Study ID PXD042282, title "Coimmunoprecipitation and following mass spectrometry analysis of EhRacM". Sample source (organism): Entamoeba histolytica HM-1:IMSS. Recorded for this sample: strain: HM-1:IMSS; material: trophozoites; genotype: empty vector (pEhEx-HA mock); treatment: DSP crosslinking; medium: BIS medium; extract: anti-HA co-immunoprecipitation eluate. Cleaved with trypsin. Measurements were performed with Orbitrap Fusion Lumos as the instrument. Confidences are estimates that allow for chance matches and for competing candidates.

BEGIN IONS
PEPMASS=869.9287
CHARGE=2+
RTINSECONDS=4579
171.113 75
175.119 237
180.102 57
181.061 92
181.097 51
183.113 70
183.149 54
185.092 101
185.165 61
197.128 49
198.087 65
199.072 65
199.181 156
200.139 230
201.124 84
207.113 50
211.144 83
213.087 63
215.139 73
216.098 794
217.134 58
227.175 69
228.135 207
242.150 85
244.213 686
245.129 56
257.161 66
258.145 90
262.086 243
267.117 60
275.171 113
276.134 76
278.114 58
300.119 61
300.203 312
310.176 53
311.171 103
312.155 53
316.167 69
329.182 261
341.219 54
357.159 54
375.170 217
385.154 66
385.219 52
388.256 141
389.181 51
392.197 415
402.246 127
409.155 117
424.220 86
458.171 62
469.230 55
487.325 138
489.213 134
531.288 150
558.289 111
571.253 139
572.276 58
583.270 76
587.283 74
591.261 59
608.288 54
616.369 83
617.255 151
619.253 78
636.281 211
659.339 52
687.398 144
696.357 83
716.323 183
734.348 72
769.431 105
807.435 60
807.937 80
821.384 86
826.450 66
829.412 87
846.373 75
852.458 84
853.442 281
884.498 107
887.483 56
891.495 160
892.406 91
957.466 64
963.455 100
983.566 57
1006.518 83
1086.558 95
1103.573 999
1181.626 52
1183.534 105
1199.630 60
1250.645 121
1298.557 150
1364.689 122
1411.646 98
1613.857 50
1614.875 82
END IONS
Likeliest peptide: NLM(ox)NFPDGFAEVLQK
Confidence: near certain, 99%
Bond coverage: 11 of 14 | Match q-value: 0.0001 | Taxon: Entamoeba histolytica
Fragment assignments: 275.171 is y2+; 388.256 is y3+; 487.325 is y4+; 616.369 is y5+; 687.398 is y6+; 891.495 is y8+; 1006.518 is y9+; 1103.573 is y10+; 1250.645 is y11+; 1364.689 is y12+; 228.135 is b2+; 375.170 is b3+; 489.213 is b4+; 636.281 is b5+; 257.161 is y2-H2O+; 258.145 is y2-NH3+; 1086.558 is y10-NH3+; 311.171 is b3-CH4SO+; 357.159 is b3-H2O+; 619.253 is b5-NH3+; 200.139 is a2+; 608.288 is a5+; 276.134 is int GFA; 341.219 is int VLQ; 409.155 is int M(ox)NF; 617.255 is int PDGFAE